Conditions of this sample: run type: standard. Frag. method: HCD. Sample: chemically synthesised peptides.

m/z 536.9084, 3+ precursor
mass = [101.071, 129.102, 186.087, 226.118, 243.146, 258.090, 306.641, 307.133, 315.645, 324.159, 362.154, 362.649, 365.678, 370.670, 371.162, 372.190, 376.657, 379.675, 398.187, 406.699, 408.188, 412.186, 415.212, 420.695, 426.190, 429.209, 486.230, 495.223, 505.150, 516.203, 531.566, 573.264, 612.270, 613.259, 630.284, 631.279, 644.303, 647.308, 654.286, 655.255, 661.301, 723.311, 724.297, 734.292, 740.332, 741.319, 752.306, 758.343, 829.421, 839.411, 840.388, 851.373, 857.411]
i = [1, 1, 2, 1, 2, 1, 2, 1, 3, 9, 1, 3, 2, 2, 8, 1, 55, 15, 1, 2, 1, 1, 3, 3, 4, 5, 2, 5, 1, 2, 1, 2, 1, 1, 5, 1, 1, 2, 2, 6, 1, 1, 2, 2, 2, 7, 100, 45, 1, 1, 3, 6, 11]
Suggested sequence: NKENSGQVPC(cam)SC(cam)TK
Chance of being right: 0.99
Not ruled out: n/a
Mods: carbamidomethylation on C10 and carbamidomethylation on C12 | Calculated monoisotopic mass: 1607.7032 Da | Mass error: +0.1 ppm | Precursor neutral mass: 1607.703 Da | Order taken from the database: N1-K2, C12-K14
Assignments: 101.071 = imm. Q; 129.102 = y1-H2O; 186.087 = GQ internal; 226.118 = b2-NH3; 243.146 = b2; 258.090 = PC(cam) internal; 306.641 = b6-H2O++; 307.133 = b6-NH3++; 315.645 = b6++; 370.670 = b7-H2O++; 371.162 = b7-NH3++; 372.190 = b3; 376.657 = y6++; 379.675 = b7++; 408.188 = y3; 420.695 = b8-NH3++; 426.190 = y7++; 429.209 = b8++; 486.230 = b4; 495.223 = y4; 505.150 = PC(cam)SC(cam) internal; 573.264 = b5; 612.270 = b6-H2O; 613.259 = b6-NH3; 630.284 = b6; 655.255 = y5; 734.292 = y6-H2O; 740.332 = b7-H2O; 741.319 = b7-NH3; 752.306 = y6; 758.343 = b7; 829.421 = a8; 840.388 = b8-NH3; 851.373 = y7; 857.411 = b8